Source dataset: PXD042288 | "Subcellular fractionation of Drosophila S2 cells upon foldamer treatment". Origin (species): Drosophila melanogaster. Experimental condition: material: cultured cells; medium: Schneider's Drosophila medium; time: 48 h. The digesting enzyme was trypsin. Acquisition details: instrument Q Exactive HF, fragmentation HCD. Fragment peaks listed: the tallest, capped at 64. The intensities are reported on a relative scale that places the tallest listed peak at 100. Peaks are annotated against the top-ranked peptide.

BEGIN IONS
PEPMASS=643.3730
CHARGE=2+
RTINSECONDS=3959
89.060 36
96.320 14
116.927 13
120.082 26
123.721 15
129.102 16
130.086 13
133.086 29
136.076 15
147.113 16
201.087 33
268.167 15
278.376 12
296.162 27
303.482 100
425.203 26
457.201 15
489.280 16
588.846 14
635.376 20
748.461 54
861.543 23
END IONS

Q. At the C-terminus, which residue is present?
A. K (lysine).

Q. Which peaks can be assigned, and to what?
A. 120.082 (F immonium), 129.102 (y1-H2O), 130.086 (y1-NH3), 147.113 (y1), 201.087 (internal-AE), 268.167 (a3), 296.162 (b3), 425.203 (b4), 635.376 (y5), 748.461 (y6), 861.543 (y7)

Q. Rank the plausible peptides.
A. [-17.0265]-QLAEILEFVLK (confidence 0.99)

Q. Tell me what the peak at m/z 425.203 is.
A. The peak at m/z 425.203 is assigned to b4, which represents the first 4 residues (QLAE), charge 1+.

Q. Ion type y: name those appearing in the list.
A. y1, y5, y6 and y7.

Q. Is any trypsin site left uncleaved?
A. None were missed.

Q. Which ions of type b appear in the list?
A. b3 and b4.